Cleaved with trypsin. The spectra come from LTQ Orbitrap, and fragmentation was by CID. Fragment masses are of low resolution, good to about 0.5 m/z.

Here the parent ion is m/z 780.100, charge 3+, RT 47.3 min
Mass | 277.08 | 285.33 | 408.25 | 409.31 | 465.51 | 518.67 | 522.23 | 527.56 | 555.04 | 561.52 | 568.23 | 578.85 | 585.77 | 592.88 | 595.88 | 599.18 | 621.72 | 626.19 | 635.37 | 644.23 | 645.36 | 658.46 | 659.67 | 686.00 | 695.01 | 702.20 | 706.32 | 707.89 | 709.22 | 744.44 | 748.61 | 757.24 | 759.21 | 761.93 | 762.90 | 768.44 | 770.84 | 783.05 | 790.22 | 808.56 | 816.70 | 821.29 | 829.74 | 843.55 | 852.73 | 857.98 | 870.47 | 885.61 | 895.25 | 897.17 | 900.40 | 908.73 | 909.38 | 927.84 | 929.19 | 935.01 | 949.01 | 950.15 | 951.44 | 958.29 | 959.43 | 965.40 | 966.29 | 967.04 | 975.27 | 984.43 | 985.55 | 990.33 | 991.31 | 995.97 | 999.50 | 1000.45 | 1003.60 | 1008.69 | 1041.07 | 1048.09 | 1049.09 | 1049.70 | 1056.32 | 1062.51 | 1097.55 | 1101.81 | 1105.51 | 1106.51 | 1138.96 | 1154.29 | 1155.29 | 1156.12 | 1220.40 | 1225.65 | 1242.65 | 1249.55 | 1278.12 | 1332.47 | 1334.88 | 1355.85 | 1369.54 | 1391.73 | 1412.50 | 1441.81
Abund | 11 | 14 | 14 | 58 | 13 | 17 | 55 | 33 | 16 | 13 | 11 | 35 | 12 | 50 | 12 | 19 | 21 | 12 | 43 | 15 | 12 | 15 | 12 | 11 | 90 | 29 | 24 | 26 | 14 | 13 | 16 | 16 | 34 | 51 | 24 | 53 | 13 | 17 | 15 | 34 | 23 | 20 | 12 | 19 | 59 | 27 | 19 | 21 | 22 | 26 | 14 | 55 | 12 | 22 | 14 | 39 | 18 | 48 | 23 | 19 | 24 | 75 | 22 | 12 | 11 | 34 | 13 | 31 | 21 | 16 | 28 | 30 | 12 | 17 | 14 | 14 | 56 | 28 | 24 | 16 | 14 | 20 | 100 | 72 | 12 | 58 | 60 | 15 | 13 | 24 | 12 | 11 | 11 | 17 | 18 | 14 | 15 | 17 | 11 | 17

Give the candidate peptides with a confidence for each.
KIVEEKGLSSLGFEDALLSFR
Probability correct: 99%
Other candidates: n/a

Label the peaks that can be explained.
- 409.31: y(3)+
- 522.23: y(4)+
- 592.88: b(11)++
- 599.18: b(5)+
- 635.37: y(5)+
- 695.01: b(13)++
- 706.32: y(6)+
- 759.21: b(14)++
- 821.29: y(7)+
- 852.73: b(16)++
- 870.47: y(16)++
- 908.73: b(17)++
- 935.01: y(17)++
- 950.15: y(8)+
- 965.40: b(18)++
- 984.43: b(9)+
- 985.55: b(9)+ isotope
- 999.50: y(18)++
- 1049.09: y(19)++
- 1097.55: y(9)+
- 1105.51: y(20)++
- 1154.29: y(10)+
- 1441.81: y(13)+

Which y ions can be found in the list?
y3, y4, y5, y6, y7, y8, y9, y10, y13, y16, y17, y18, y19 and y20.